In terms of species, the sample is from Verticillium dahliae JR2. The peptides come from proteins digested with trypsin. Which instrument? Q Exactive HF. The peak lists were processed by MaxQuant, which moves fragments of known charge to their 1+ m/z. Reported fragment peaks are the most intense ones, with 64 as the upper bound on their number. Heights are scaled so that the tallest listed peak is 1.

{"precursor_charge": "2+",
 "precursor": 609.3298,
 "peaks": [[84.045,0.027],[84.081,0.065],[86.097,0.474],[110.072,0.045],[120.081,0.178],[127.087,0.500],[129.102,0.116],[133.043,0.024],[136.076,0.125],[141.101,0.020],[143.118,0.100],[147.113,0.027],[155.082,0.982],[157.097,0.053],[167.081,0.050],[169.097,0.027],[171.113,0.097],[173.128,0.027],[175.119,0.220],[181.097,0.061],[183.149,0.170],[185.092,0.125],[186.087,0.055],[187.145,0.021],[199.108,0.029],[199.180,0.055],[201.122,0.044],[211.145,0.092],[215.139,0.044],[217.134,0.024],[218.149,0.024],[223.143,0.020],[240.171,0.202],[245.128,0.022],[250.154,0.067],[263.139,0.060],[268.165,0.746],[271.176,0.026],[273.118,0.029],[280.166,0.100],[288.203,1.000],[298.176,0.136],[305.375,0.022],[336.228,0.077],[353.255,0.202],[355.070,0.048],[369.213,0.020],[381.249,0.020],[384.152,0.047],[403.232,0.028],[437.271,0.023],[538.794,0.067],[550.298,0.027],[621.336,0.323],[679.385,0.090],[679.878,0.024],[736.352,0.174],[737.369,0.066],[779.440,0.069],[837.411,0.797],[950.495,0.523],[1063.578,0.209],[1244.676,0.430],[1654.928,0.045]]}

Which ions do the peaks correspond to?
mz,ion
288.203,y2
155.082,b2
837.411,y7
268.165,b3
950.495,y8
127.087,a2
86.097,Imm-L/I
621.336,y5
175.119,y1
1063.578,y9
240.171,a3
353.255,a4
120.081,Imm-F
183.149,internal PL-CO
211.145,internal PL
250.154,b3-H2O
215.139,internal LT
403.232,y3
550.298,y4
271.176,y2-NH3
187.145,internal LT-CO
381.249,b4

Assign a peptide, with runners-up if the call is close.
1. GPLLTDAFDIR (almost certain)

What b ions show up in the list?
b2, b3 and b4.

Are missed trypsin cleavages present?
No, none.